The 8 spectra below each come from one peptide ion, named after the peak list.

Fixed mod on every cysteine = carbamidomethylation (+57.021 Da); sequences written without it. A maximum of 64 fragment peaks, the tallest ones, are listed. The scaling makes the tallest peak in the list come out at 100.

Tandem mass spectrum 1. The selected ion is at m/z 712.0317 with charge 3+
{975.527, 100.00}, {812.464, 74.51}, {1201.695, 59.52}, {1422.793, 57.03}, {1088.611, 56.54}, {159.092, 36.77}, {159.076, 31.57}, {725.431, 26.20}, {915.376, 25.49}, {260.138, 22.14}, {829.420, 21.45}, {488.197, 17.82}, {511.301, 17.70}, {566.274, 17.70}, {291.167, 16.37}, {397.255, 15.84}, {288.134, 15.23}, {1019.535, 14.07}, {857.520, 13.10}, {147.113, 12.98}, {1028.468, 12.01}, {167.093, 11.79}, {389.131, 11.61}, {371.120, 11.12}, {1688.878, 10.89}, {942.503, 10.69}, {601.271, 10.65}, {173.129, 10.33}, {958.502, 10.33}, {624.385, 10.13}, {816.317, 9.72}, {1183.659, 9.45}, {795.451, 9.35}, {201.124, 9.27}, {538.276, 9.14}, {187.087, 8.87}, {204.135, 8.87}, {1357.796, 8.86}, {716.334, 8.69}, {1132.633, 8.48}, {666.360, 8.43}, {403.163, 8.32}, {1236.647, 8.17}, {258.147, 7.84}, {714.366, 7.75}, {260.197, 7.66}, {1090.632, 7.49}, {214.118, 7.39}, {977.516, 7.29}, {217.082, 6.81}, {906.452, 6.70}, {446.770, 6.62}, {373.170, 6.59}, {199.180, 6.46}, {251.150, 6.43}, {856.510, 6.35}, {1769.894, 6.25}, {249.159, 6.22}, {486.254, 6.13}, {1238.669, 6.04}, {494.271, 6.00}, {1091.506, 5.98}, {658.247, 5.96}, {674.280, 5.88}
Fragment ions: y1 at 147.113, b2 at 159.076, Imm-W at 159.092, int(DT) at 217.082, int(HI) at 251.150, int(TGV) at 258.147, int(TW-CO) at 260.138, y2 at 260.197, int(TW) at 288.134, int(DTGV) at 373.170, int(DDTG) at 389.131, y3 at 397.255, int(TWD) at 403.163, y4-NH3 at 494.271, y4 at 511.301, y5 at 624.385, b6-H2O at 658.247, y6 at 725.431, y7 at 812.464, b8-H2O at 816.317, y8-NH3 at 958.502, y8 at 975.527, b10-H2O at 1028.468, y9 at 1088.611, y10 at 1201.695, y12 at 1357.796, y15 at 1688.878
Possible identities: {"SATWDDTGVLLYSTLNHIK": "99%"}
Elemental formula: C96H148N24O31; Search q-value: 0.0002; Neutral mass: 2133.073 Da

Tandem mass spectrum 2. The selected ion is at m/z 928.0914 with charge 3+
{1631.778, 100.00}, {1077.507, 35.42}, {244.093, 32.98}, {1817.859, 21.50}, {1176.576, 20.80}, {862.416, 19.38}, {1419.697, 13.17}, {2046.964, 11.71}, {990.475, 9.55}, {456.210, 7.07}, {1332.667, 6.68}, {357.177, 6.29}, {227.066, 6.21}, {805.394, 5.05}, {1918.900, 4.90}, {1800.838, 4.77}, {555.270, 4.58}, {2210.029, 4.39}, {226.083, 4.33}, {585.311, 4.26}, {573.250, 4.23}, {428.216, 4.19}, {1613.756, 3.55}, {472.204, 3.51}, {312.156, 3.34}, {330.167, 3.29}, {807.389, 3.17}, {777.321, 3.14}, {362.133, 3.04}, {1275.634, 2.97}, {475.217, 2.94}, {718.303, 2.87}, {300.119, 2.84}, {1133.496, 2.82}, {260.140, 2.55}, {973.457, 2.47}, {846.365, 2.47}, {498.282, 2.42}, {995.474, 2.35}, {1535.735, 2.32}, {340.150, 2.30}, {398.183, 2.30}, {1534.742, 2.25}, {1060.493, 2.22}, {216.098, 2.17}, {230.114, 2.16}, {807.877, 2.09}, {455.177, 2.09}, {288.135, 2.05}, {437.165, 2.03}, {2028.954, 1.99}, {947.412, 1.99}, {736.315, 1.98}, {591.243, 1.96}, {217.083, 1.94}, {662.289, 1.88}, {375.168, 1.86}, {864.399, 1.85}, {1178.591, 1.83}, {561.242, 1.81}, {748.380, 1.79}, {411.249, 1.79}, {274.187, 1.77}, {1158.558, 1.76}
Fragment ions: a2 at 216.098, int(DT) at 217.083, b2-H2O at 226.083, b2-NH3 at 227.066, int(GAT) at 230.114, b2 at 244.093, int(TW-CO) at 260.140, y2 at 274.187, int(TW) at 288.135, int(PDS) at 300.119, int(LDT-H2O) at 312.156, int(LDT) at 330.167, b3-NH3 at 340.150, b3 at 357.177, y3 at 411.249, int(DTYG) at 437.165, b4-NH3 at 455.177, int(PDSGV) at 456.210, b4 at 472.204, y4 at 498.282, b5 at 573.250, y5 at 585.311, b6-H2O at 718.303, b6 at 736.315, y6 at 748.380, y7 at 805.394, y16-H2O^2 at 807.389, y16-NH3^2 at 807.877, b8-H2O at 846.365, y8 at 862.416, b9-H2O at 947.412, y9-NH3 at 973.457, y9 at 990.475, y19^2 at 995.474, y10 at 1077.507, b10-H2O at 1133.496, y11-H2O at 1158.558, y11 at 1176.576, y12 at 1275.634, y13 at 1332.667, y14 at 1419.697, y16-H2O at 1613.756, y16 at 1631.778, y17-NH3 at 1800.838, y17 at 1817.859, y18 at 1918.900, y20-H2O at 2028.954, y20 at 2046.964, y21 at 2210.029
Possible identities: {"DQLDTYGATWPDSGVVSQGGYSSHVR": "99%"}
Elemental formula: C120H176N34O43; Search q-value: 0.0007; Neutral mass: 2781.252 Da

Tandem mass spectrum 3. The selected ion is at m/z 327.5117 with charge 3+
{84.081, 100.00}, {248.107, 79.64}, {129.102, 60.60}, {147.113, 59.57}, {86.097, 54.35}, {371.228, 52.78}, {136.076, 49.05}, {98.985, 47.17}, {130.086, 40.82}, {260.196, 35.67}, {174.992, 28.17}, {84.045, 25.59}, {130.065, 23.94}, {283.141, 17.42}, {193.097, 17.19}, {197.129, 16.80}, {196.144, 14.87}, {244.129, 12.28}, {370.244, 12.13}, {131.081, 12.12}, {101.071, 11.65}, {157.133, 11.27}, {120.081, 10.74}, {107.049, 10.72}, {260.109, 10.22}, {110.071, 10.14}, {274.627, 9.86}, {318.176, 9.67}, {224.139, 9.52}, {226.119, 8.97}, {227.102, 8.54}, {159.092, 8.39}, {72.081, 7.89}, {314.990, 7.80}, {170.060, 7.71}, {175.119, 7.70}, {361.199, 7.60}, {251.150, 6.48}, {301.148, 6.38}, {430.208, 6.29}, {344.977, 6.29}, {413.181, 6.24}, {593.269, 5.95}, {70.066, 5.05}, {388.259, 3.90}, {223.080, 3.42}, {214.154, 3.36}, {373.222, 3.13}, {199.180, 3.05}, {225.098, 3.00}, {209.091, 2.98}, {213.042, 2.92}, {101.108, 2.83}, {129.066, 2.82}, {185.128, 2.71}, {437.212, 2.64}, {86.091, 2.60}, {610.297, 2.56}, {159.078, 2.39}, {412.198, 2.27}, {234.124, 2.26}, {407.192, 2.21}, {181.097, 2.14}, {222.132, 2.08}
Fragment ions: Imm-Q-NH3 at 84.045, Imm-K-NH3 at 84.081, Imm-L/I at 86.097, Imm-Q at 101.071, a1 at 101.108, y1-H2O at 129.102, y1-NH3 at 130.086, Imm-Y at 136.076, y1 at 147.113, Imm-W at 159.092, b2-H2O at 226.119, b2-NH3 at 227.102, b2 at 244.129, y2 at 260.196, y3-H2O at 370.244, y3-NH3 at 371.228, y3 at 388.259, b3-H2O at 412.198, b3-NH3 at 413.181, b3 at 430.208, b4 at 593.269
Possible identities: {"KDWYQIK": "98%"}
Elemental formula: C47H69N11O12; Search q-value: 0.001; Neutral mass: 979.513 Da

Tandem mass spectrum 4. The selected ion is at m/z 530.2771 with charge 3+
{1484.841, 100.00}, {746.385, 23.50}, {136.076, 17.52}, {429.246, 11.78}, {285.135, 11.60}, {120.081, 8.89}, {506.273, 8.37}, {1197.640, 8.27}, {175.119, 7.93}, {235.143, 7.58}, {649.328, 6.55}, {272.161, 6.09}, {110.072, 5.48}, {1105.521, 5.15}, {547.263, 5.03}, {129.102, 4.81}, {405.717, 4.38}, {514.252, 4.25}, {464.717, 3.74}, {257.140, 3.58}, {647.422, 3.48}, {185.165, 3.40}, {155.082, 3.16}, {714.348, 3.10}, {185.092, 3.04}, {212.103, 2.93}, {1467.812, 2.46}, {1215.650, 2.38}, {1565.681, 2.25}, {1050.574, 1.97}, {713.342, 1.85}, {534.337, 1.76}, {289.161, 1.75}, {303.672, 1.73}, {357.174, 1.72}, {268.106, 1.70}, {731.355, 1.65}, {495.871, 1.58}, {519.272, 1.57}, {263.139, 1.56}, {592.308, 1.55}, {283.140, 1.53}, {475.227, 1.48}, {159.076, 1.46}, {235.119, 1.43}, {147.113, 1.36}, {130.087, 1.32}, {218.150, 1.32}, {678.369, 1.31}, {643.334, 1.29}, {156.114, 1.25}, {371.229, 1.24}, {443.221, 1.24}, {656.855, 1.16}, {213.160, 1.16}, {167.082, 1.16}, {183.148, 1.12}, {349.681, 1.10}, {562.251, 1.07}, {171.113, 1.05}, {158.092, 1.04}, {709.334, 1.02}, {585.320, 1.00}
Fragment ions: Imm-H at 110.072, Imm-F at 120.081, Imm-Y at 136.076, y1-NH3 at 158.092, b2 at 159.076, y1 at 175.119, b3 at 272.161, b4 at 371.229, y8^2 at 443.221, y4 at 506.273, y5 at 643.334, y10 at 1105.521
Possible identities: {"TGLVLGYNGAHPFSR": "99%"}
Elemental formula: C72H109N21O20; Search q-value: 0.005; Neutral mass: 1587.809 Da

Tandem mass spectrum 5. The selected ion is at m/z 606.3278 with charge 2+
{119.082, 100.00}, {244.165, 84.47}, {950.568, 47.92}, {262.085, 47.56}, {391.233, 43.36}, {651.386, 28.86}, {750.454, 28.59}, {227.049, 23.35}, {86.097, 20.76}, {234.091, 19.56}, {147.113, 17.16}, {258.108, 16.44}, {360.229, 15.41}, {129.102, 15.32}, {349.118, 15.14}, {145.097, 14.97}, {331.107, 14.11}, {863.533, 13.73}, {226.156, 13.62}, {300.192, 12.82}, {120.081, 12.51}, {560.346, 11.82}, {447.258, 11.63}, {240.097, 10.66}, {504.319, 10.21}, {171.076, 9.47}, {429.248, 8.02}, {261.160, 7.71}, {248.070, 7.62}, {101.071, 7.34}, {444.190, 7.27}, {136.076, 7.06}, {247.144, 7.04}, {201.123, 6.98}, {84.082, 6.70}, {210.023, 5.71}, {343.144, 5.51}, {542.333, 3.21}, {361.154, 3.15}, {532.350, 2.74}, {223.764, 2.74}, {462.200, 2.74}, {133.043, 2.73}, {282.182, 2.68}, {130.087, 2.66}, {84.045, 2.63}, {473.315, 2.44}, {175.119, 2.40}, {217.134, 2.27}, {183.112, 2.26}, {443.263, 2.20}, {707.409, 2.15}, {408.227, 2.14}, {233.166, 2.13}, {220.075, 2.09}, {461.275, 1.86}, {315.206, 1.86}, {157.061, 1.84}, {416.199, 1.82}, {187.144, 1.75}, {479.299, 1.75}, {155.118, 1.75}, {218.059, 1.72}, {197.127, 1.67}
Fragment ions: Imm-K-NH3 at 84.082, Imm-L/I at 86.097, Imm-F at 120.081, y1-H2O at 129.102, y1-NH3 at 130.087, Imm-C(cam) at 133.043, y1 at 147.113, int(SL-H2O) at 183.112, int(SL) at 201.123, int(CS-CO) at 220.075, y2-H2O at 226.156, int(FL-CO) at 233.166, a2 at 234.091, y2 at 244.165, int(VF) at 247.144, int(CS) at 248.070, int(FL) at 261.160, b2 at 262.085, int(SLV-H2O) at 282.182, int(SLV) at 300.192, b3-H2O at 331.107, int(CSL-H2O) at 343.144, b3 at 349.118, int(LVF) at 360.229, int(CSL) at 361.154, y3 at 391.233, int(FLF) at 408.227, b4-H2O at 444.190, int(SLVF) at 447.258, b4 at 462.200, int(LVFL) at 473.315, y4 at 504.319, y5 at 651.386, y6 at 750.454, y7 at 863.533, y8 at 950.568
Possible identities: {"TCSLVFLFPK": "99%"}
Elemental formula: C58H90N12O14S; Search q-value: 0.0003; Neutral mass: 1210.641 Da

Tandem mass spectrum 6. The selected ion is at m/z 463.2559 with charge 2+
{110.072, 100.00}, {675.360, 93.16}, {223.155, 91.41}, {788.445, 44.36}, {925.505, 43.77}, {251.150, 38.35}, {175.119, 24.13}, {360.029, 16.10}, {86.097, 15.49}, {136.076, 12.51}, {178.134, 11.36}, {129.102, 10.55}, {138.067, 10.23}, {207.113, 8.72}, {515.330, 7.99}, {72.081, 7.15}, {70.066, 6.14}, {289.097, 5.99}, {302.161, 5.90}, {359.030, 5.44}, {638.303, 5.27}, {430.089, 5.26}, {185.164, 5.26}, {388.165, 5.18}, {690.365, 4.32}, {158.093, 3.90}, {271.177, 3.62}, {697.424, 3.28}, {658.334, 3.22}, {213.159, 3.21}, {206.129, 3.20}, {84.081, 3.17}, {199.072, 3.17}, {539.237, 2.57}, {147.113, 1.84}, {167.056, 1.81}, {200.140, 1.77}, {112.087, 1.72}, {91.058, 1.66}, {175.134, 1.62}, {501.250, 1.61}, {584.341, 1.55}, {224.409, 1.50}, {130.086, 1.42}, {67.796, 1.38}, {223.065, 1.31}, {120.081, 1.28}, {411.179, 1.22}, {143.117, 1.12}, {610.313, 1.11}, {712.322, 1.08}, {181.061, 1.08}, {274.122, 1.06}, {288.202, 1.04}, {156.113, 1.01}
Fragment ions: Imm-V at 72.081, Imm-L/I at 86.097, Imm-H at 110.072, Imm-R-NH3 at 112.087, y1-NH3 at 158.093, y1 at 175.119, int(VL-CO) at 185.164, int(VL) at 213.159, a2 at 223.155, b2 at 251.150, y2-NH3 at 271.177, int(IC) at 274.122, y2 at 288.202, int(CQ) at 289.097, int(CQV) at 388.165, b3 at 411.179, int(ICQV) at 501.250, y4 at 515.330, b4 at 539.237, a5 at 610.313, b5 at 638.303, y5-NH3 at 658.334, y5 at 675.360, y6 at 788.445, precursor at 925.505
Possible identities: {"HICQVLR": "99%"}
Elemental formula: C39H68N14O10S; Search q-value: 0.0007; Neutral mass: 924.497 Da

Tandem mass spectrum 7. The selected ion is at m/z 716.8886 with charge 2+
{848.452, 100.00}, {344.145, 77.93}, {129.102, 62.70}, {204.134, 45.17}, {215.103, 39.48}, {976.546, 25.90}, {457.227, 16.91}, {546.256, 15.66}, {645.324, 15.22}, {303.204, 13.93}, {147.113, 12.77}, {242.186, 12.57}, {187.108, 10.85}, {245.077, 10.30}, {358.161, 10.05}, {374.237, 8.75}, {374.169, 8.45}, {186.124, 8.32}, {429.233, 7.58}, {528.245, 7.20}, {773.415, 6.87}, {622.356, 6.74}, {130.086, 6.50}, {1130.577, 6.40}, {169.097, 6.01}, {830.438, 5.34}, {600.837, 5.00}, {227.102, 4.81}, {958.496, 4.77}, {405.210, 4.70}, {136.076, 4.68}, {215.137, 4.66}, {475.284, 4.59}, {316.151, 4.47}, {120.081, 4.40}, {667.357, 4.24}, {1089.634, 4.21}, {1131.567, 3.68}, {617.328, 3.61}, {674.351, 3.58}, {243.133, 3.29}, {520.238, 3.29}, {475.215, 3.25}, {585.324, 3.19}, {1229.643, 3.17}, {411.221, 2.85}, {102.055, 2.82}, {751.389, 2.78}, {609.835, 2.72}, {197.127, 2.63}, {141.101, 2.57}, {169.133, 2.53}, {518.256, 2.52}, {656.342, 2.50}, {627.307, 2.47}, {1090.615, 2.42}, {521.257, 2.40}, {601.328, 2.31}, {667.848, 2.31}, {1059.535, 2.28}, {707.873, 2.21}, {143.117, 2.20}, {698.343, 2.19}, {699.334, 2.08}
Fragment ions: Imm-E at 102.055, Imm-F at 120.081, y1-H2O at 129.102, y1-NH3 at 130.086, y1 at 147.113, y2-H2O at 186.124, a2 at 187.108, y2 at 204.134, b2 at 215.103, int(EL-CO) at 215.137, int(PE) at 227.102, int(LK) at 242.186, int(EL) at 243.133, int(DE) at 245.077, y3 at 303.204, a3 at 316.151, b3 at 344.145, int(DEL) at 358.161, int(PEF) at 374.169, y4 at 374.237, a4 at 429.233, b4 at 457.227, int(PEFT) at 475.215, y5 at 475.284, b9-H2O^2 at 521.257, int(PEFTA) at 546.256, b5 at 585.324, y11-H2O^2 at 600.837, y11-NH3^2 at 601.328, y11^2 at 609.835, y6 at 622.356, int(PEFTAV) at 645.324, y12^2 at 667.357, precursor-H2O^2 at 707.873, y7 at 751.389, y8-H2O at 830.438, y8 at 848.452, b8 at 958.496, y9 at 976.546, b9 at 1059.535, y10 at 1089.634, b10 at 1130.577, b11 at 1229.643
Possible identities: {"VDELKPEFTAVGK": "99%"}
Elemental formula: C65H105N15O21; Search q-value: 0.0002; Neutral mass: 1431.763 Da

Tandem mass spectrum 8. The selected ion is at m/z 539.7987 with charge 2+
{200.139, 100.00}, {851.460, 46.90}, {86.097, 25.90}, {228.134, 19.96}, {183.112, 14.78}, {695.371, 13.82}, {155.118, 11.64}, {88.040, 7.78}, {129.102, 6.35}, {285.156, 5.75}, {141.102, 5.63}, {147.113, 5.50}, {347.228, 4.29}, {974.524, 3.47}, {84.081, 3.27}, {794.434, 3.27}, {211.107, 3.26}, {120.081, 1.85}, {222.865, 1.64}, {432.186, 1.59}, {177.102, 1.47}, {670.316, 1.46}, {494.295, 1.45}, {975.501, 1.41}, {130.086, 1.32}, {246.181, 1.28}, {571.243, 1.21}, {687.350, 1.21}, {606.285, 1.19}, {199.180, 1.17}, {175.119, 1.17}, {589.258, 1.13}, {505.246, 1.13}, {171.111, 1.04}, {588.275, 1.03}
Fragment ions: Imm-K-NH3 at 84.081, Imm-L/I at 86.097, Imm-F at 120.081, y1-H2O at 129.102, y1-NH3 at 130.086, y1 at 147.113, int(IG) at 171.111, a2 at 200.139, b2-NH3 at 211.107, b2 at 228.134, y2 at 246.181, b3 at 285.156, y3 at 347.228, y4 at 494.295, y6 at 695.371, y7 at 794.434, y8 at 851.460
Possible identities: {"NIGVSNFTVK": "99%"}
Elemental formula: C48H79N13O15; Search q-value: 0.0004; Neutral mass: 1077.583 Da

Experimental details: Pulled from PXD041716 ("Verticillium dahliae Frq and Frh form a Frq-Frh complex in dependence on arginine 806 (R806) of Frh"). The sample was taken from Verticillium dahliae JR2. For digestion, trypsin was used. The mass spectrometer used for acquisition was Q Exactive HF. Fragments with a clear isotope pattern were recalculated as singly charged ions.